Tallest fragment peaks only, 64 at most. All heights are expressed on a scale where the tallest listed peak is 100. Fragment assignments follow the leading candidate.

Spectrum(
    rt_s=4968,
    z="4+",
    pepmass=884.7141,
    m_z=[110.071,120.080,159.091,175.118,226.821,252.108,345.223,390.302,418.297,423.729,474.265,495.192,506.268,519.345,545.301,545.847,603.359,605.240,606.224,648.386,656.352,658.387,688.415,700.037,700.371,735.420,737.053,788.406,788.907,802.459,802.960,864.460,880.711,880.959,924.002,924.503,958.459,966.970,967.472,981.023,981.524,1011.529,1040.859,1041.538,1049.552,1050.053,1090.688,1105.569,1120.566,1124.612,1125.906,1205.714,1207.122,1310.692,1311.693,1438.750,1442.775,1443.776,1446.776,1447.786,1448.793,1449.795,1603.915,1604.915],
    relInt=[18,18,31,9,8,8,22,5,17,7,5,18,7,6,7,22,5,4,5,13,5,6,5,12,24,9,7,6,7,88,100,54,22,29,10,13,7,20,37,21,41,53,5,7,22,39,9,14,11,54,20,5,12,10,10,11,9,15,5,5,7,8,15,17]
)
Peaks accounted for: y1 +R at 175.118, y3 +GI at 345.223, y4 +E at 474.265, y5 +A at 545.301, y6 +L at 658.387, y7 +K[TMTpro] at 1090.688, y7(2+) at 545.847, y8 +D at 1205.714, y8(2+) at 603.359, y10(2+) +AV at 688.415, y12 +PM at 1603.915, y12(2+) at 802.459, y14(2+) +QD at 924.002, y15(2+) +N at 981.023, y16(2+) +H at 1049.552, y16(3+) at 700.037, b1 +[TMTpro]-I at 418.297, b2 +T at 519.345, b3 +E at 648.386, b4 +S at 735.420, b5 +E at 864.460, b6 +F at 1011.529, b7 +L at 1124.612, b8 +W at 1310.692, b9 +Q at 1438.750, b10(2+) +H at 788.406, b13(2+) +NQD at 966.970, b13-NH3(2+) at 958.459, a1 at 390.302, int HN at 252.108, int HNQD at 495.192, imm. H at 110.071, imm. F at 120.080, imm. W at 159.091, y16(3+) isotope at 700.371, b10(2+) isotope at 788.907, y12(2+) isotope at 802.960, y14(2+) isotope at 924.503, b13(2+) isotope at 967.472, y15(2+) isotope at 981.524, y16(2+) isotope at 1050.053, b8 isotope at 1311.693, y12 isotope at 1604.915
Hits:
1. [TMTpro]-ITESEFLWQHNQDPMAVDK[TMTpro]LAEGIR, probability 0.99
Elemental formula: C145[13C]14H249N37[15N]4O47S | Precursor error: -4.3 ppm | Explained intensity: 81% | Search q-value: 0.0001 | Neutral mass: 3534.827 Da | Order not shown by the fragments: Q12-D13, P14-M15, A16-V17, G23-I24

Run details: The peptides result from digestion with trypsin. Analysis was carried out on Orbitrap Fusion Lumos.